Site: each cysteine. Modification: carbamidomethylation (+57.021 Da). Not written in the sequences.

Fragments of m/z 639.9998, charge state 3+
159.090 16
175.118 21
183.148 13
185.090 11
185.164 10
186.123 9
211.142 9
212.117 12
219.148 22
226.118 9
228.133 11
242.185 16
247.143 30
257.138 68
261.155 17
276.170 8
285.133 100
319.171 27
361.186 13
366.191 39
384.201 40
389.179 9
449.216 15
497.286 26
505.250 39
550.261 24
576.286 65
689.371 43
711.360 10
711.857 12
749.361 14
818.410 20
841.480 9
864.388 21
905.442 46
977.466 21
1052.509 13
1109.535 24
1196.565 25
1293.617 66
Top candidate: HFVIKPSGFSELAWGSR
Certainty: secure
Precursor mass error: -6.3 ppm
From protein: Glutathionylspermidine synthase pre-ATP-grasp-like domain-containing protein (NITMOv2_4077, A0A0K2GHR0)
Position in protein: 370-386
Protein's organism: Nitrospira moscoviensis
Measured neutral mass: 1916.978 Da
Stretches of unproven order: H1-F2, G15-S16
Marked peaks: 159.090 -> immonium W, 175.118 -> y1, 185.090 -> int(PS), 219.148 -> int(FV-CO), 242.185 -> int(IK), 247.143 -> int(FV), 257.138 -> a2, 285.133 -> b2, 319.171 -> y3, 366.191 -> b3-H2O, 384.201 -> b3, 389.179 -> int(PSGF), 497.286 -> b4, 505.250 -> y4, 576.286 -> y5, 689.371 -> y6, 711.360 -> y13^2, 711.857 -> y13^2 iso1, 818.410 -> y7, 905.442 -> y8, 1052.509 -> y9, 1109.535 -> y10, 1196.565 -> y11, 1293.617 -> y12
Likely also present: FKQPILNVLDAQTGMNK [z=3] - 261.155 -> y2, 276.170 -> b2, 449.216 -> y4, 550.261 -> y5, 749.361 -> y7, 864.388 -> y8, 977.466 -> y9

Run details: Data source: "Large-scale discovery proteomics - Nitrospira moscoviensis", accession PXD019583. Organism of origin: Nitrospira moscoviensis. Sample details: run type: fraction series; strain: M-1; genome: NZ_CP011801.1; material: cells; medium: NOB mineral salts medium with nitrite; setting: membrane bioreactor, steady state; extract: soluble protein fraction, high pH reversed-phase fractionated; fraction: high pH fraction 8. Protease for the digest: trypsin. Instrument = Q Exactive.